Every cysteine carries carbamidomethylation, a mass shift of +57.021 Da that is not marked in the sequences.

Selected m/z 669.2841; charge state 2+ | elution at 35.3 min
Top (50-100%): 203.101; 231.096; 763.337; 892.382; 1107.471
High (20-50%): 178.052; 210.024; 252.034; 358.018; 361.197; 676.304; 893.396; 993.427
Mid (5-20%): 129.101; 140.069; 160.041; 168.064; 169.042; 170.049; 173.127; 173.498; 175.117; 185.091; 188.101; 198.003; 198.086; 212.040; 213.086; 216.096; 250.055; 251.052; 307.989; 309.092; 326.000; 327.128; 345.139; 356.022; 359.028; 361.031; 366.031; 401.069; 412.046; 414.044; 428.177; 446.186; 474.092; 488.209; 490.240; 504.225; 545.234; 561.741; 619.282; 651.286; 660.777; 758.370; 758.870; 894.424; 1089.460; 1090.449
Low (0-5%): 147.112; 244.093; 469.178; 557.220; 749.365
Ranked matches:
  TENTESGEEWR | 99%
Mods: none
Elemental formula: C54H80N16O24
Monoisotopic mass: 1336.5531 Da
Intensity explained: 56%
Cleavages seen: 9 of 10
Protein match: Signal-transducing adaptor protein 1 (Stap1, Q9JM90)
Protein's organism: Mus musculus
Precursor neutral mass: 1336.554 Da
Order not fixed by the main ion series: T1-E2
Marked peaks: 175.12 (y1), 361.20 (y2), 490.24 (y3), 619.28 (y4), 676.30 (y5), 763.34 (y6), 892.38 (y7), 993.43 (y8), 1107.47 (y9), 231.10 (b2), 345.14 (b3), 446.19 (b4), 488.21 (y8-18^2+), 1089.46 (y9-18), 1090.45 (y9-17), 545.23 (y9-18^2+), 213.09 (b2-18), 327.13 (b3-18), 428.18 (b4-18), 557.22 (b5-18), 203.10 (a2), 660.78 (precursor-17^2+), 188.10 (internal-NT-28), 198.09 (internal-NT-18), 216.10 (internal-NT), 244.09 (internal-EN)

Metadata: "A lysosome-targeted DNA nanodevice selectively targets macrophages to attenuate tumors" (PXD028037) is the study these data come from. The biological source of the sample is Mus musculus. Protease for the digest: trypsin. Instrument: Orbitrap Fusion Lumos (fragmentation by HCD).